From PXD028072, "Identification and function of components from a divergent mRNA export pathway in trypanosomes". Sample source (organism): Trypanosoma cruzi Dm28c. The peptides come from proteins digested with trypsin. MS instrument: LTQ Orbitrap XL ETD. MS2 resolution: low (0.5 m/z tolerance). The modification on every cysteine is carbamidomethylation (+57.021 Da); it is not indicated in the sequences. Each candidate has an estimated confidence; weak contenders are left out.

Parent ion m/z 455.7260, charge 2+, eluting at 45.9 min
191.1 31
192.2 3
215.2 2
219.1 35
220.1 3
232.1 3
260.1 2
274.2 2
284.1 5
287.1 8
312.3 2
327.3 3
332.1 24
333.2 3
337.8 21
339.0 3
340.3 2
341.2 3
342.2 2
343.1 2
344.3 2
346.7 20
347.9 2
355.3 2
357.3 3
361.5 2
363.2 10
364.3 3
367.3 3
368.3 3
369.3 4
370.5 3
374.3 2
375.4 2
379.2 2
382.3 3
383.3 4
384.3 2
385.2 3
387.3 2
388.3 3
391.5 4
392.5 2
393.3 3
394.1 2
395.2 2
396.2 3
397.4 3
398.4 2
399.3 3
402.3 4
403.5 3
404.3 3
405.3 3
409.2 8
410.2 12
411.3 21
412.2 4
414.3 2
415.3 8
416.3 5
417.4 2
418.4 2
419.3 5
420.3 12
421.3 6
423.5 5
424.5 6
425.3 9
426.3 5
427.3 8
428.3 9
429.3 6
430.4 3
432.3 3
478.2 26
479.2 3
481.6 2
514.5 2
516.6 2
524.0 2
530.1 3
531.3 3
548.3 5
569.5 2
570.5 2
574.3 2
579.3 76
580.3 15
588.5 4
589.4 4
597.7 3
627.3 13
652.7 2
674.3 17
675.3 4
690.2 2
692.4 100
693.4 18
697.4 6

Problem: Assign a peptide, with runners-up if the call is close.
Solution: AFLTDMGR
Confidence: 0.99
Close rivals: n/a

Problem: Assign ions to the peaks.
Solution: y6 at 692.4, y5 at 579.3, b2 at 219.1, a2 at 191.1, y4 at 478.2, b3 at 332.1, y6-H2O²⁺ at 337.8, y7-H2O²⁺ at 411.3, y6²⁺ at 346.7, y6 isotope at 693.4, y6-H2O at 674.3, y5 isotope at 580.3, y7²⁺ at 420.3, y3 at 363.2, b4-H2O at 415.3, b5 at 548.3, y2 at 232.1, y3 isotope at 364.3, y4 isotope at 479.2

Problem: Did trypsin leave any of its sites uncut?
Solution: Missed sites: 0.

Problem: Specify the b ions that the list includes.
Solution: b2, b3 and b5.